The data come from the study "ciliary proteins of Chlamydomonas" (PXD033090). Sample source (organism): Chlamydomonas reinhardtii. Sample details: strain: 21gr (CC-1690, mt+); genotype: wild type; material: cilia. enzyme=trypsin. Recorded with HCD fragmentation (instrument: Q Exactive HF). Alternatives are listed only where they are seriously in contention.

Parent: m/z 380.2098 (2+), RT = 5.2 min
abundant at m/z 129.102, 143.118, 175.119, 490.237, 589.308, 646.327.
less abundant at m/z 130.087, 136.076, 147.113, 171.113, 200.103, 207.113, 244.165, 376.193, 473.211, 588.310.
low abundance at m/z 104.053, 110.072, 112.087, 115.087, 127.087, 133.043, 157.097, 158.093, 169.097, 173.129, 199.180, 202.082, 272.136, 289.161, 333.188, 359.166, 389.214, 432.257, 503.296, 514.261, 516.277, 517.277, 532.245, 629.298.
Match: IGVNSNR
Certainty: confident
Molecular formula: C30H54N12O11 | Theoretical neutral mass: 758.4035 Da | Intensity explained: 68% | Backbone bonds with an ion: 6 of 6 | Protein's organism: Chlamydomonas reinhardtii | Observed mass: 758.405 Da | Residues the ladder does not order: none
Matched peaks: 112.09 = Imm-R-NH3, 129.10 = internal GV-CO, 143.12 = a2, 157.10 = internal GV, 158.09 = y1-NH3, 171.11 = b2, 175.12 = y1, 202.08 = internal NS, 272.14 = y2-NH3, 289.16 = y2, 359.17 = y3-NH3, 376.19 = y3, 473.21 = y4-NH3, 490.24 = y4, 589.31 = y5, 629.30 = y6-NH3, 646.33 = y6